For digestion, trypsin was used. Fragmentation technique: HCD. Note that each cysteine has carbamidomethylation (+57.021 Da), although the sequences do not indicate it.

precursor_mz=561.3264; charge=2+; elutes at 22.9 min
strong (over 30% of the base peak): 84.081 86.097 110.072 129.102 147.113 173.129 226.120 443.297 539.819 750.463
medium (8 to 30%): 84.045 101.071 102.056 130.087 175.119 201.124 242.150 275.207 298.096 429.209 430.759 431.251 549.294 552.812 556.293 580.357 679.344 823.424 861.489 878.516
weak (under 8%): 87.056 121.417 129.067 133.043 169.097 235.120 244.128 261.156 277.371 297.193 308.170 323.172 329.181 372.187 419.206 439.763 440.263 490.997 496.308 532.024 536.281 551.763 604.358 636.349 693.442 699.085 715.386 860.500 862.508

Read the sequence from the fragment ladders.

The precursor has m/z 561.3264 and charge 2+, which gives a neutral mass of 1120.638 Da.

y series, reading in from the C-terminus, initial value water plus a proton (19.018):
y1 147.113: +128.095 = K
y2 275.207: +128.094 = K
y4 443.297: +168.090 = a gap that could be A + P
y5 580.357: +137.060 = H
y6 693.442: +113.085 = L/I
y7 750.463: +57.021 = G
y8 878.516: +128.053 = Q
Remaining mass between the last y ion and MH+: 243.13 = a gap that could be D + K, or R + S

We read the b series from the N-terminus, starting from a proton (1.007):
b2 244.128: +243.121 = a gap that could be D + K, or G + W, or R + S
b3 372.187: +128.059 = Q
b4 429.209: +57.022 = G

Combined: [243.121]QGLH[168.090]KK. These steps give only the mass of each gap. Any L could be I.

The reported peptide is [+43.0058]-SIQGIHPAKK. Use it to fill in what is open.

[+43.0058]-SI weighs 243.122, for the gap of 243.121.
PA weighs 168.090, for the gap of 168.090.
Total: 1120.635 Da calculated, 1120.638 Da from the precursor.

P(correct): 99%
Annotation: y1+ (147.11), y2+ (275.21), y4+ (443.30), y5+ (580.36), y6+ (693.44), y7+ (750.46), y8+ (878.52), y8++ (439.76), y9++ (496.31), b2+ (244.13), b3+ (372.19), b4+ (429.21), y1-H2O+ (129.10), y1-NH3+ (130.09), y8-NH3+ (861.49), y8-NH3++ (431.25), b2-H2O+ (226.12), precursor-NH3++ (552.81), int PA (169.10), int HP (235.12), int IQ (242.15), int PAK (297.19), int GIH (308.17), imm(Q-NH3) (84.05), imm(K-NH3) (84.08), imm(L/I) (86.10), imm(Q) (101.07), imm(H) (110.07), y8++ isotope (440.26)